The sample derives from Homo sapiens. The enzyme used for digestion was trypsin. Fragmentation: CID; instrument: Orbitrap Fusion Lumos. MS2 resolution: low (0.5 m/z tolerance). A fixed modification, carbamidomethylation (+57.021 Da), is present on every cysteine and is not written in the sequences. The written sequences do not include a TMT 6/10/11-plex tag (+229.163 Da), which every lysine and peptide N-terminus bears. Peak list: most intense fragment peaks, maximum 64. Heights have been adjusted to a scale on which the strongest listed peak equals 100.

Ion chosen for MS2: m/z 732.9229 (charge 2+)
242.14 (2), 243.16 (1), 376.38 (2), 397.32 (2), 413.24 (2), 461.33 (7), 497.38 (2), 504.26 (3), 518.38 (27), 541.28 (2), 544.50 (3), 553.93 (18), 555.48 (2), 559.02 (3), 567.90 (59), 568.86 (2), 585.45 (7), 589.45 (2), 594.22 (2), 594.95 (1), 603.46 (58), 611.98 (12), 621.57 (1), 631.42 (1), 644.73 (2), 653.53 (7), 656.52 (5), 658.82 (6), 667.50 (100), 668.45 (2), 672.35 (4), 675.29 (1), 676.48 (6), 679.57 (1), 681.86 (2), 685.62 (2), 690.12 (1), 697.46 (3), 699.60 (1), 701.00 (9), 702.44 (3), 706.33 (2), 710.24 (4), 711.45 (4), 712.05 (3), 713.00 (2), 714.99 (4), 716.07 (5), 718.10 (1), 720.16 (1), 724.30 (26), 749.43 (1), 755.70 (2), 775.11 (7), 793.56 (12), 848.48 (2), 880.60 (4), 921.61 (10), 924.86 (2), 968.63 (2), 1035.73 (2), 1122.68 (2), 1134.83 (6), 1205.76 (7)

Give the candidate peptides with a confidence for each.
ILEAHQNVAQL
Probability correct: 0.99

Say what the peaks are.
413.24 = y(4)-NH3, 461.33 = b(6)++, 518.38 = b(7)++, 544.50 = y(5), 567.90 = b(8)++, 585.45 = b(3), 603.46 = b(9)++, 656.52 = b(4), 667.50 = b(10)++, 672.35 = y(6), 724.30 = prec-H2O++, 793.56 = b(5), 880.60 = y(8), 921.61 = b(6), 1035.73 = b(7), 1134.83 = b(8), 1205.76 = b(9)

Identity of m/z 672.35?
The identity of the m/z 672.35 peak is y(6): the last 6 residues (QNVAQL), charge 1+.